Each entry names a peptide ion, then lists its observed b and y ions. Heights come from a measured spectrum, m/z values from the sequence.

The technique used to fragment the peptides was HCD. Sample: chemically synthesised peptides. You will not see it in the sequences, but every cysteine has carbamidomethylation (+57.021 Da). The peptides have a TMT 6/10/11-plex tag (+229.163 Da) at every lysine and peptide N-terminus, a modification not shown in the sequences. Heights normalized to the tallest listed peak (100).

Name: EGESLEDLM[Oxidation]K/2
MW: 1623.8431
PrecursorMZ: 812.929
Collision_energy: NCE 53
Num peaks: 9
359.21 100 b1
376.28 38 y1
416.23 49 b2
545.28 93 b3
605.32 6 y8²⁺
632.31 60 b4
745.39 11 b5
874.44 11 b6
989.46 20 b7

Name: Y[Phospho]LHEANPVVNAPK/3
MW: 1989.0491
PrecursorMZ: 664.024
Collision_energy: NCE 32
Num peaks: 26
237.17 2 y2²⁺
362.18 8 b3²⁺
376.28 9 y1
426.70 17 b4²⁺
462.21 14 b5²⁺
473.20 2 b1
473.33 71 y2
477.30 10 y7²⁺
519.24 100 b6²⁺
534.32 2 y8²⁺
544.37 18 y3
567.76 49 b7²⁺
586.28 2 b2
617.30 38 b8²⁺
658.41 39 y4
666.83 14 b9²⁺
723.34 6 b3
723.85 9 b10²⁺
757.48 39 y5
759.37 9 b11²⁺
852.39 5 b4
856.55 4 y6
923.42 6 b5
953.60 10 y7
1037.47 20 b6
1067.64 1 y8

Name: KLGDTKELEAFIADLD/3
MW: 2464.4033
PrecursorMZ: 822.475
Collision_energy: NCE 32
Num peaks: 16
247.13 27 y2
362.16 4 y3
433.19 4 y4
436.78 23 b4²⁺
487.31 12 b5²⁺
665.94 4 b6²⁺
700.51 4 b2
730.46 15 b7²⁺
787.00 12 b8²⁺
851.52 38 b9²⁺
872.56 8 b4
887.04 65 b10²⁺
960.57 100 b11²⁺
1017.12 35 b12²⁺
1052.63 23 b13²⁺
1110.15 85 b14²⁺

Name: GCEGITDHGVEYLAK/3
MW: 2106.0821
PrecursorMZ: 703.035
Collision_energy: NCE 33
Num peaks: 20
376.28 47 y1
447.31 69 y2
550.26 44 b8²⁺
560.40 49 y3
573.33 12 y8²⁺
576.26 9 b3
578.77 100 b9²⁺
628.30 42 b10²⁺
633.29 14 b4
692.82 58 b11²⁺
723.46 53 y4
746.37 18 b5
774.35 13 b12²⁺
830.90 7 b13²⁺
847.42 10 b6
852.50 46 y5
866.41 3 b14²⁺
951.57 12 y6
962.45 53 b7
1008.59 25 y7

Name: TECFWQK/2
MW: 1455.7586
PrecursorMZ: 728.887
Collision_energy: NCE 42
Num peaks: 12
331.22 67 b1
376.28 100 y1
460.26 70 b2
504.33 52 y2
620.29 77 b3
690.41 28 y3
767.36 42 b4
837.48 8 y4
953.44 14 b5
997.51 7 y5
1081.50 7 b6
1126.56 4 y6

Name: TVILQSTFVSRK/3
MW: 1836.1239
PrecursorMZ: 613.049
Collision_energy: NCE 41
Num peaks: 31
266.69 3 y2²⁺
310.21 4 y3²⁺
331.22 49 b1
359.74 4 y4²⁺
376.28 47 y1
430.29 66 b2
433.28 6 y5²⁺
483.80 4 y6²⁺
527.32 6 y7²⁺
532.38 3 y2
543.37 100 b3
591.35 16 y8²⁺
619.41 10 y3
647.89 24 y9²⁺
656.45 59 b4
704.43 25 y10²⁺
718.48 7 y4
731.43 7 b11²⁺
753.96 19 y11²⁺
784.51 24 b5
865.55 10 y5
871.55 12 b6
966.59 10 y6
972.59 9 b7
1053.63 28 y7
1119.66 4 b8
1181.68 28 y8
1218.73 3 b9
1294.77 26 y9
1305.76 3 b10
1407.85 7 y10

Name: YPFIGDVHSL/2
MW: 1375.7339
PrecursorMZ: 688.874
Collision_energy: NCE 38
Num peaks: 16
110.07 100 immonium H
132.10 1 y1
219.13 3 y2
356.19 20 y3
393.23 41 b1
455.26 4 y4
490.29 3 b2
579.81 6 b8²⁺
623.33 4 b9²⁺
627.31 1 y6
637.35 21 b3
750.44 7 b4
807.46 3 b5
922.49 73 b6
984.51 2 y9
1021.56 21 b7